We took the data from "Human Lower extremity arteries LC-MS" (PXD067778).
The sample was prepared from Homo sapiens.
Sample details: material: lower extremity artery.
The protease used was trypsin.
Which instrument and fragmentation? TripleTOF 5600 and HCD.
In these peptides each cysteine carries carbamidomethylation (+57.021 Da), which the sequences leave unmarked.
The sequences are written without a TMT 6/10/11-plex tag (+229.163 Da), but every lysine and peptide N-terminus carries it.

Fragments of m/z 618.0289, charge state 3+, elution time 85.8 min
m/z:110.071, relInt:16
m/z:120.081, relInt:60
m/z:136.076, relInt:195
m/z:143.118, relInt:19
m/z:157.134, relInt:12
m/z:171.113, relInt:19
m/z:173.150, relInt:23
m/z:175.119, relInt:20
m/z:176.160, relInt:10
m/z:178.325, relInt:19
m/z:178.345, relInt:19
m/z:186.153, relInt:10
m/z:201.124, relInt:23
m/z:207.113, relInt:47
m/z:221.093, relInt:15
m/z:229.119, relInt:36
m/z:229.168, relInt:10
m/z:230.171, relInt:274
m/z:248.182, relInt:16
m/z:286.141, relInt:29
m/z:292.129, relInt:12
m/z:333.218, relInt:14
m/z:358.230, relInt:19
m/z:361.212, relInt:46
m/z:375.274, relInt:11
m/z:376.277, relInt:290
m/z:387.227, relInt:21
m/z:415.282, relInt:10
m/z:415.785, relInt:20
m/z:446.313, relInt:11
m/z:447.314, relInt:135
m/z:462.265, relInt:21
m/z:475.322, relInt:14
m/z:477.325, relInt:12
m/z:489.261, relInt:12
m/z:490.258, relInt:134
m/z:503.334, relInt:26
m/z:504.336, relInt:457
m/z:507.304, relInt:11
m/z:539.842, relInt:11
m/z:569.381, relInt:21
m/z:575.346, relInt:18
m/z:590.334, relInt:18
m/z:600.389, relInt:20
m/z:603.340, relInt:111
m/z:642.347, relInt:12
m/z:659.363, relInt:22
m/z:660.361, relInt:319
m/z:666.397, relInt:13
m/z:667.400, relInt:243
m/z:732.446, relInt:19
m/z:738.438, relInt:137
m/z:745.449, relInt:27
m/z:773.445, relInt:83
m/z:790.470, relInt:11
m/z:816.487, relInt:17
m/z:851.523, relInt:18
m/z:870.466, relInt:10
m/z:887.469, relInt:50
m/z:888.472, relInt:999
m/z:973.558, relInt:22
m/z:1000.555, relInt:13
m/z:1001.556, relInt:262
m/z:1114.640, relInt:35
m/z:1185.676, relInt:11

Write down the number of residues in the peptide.
Residues: 13.

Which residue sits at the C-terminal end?
Lysine (K)

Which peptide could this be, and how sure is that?
  MELGIDLLAYGAK | firm

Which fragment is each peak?
136.076 [immonium Y], 143.118 [LG-CO internal], 171.113 [LG internal], 201.124 [ID-CO internal], 221.093 [YG internal], 229.119 [ID internal], 230.171 [cleaved tag], 286.141 [GID internal], 292.129 [AYG internal], 333.218 [a1+], 361.212 [b1+], 376.277 [y1+], 447.314 [y2+], 462.265 [a2+], 490.258 [b2+], 504.336 [y3+], 575.346 [a3+], 603.340 [b3+], 642.347 [b4-H2O+], 660.361 [b4+], 667.400 [y4+], 738.438 [y5+], 745.449 [a5+], 773.445 [b5+], 851.523 [y6+], 870.466 [b6-H2O+], 888.472 [b6+], 973.558 [a7+], 1001.556 [b7+], 1114.640 [b8+], 1185.676 [b9+]

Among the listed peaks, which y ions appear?
y1, y2, y3, y4, y5 and y6.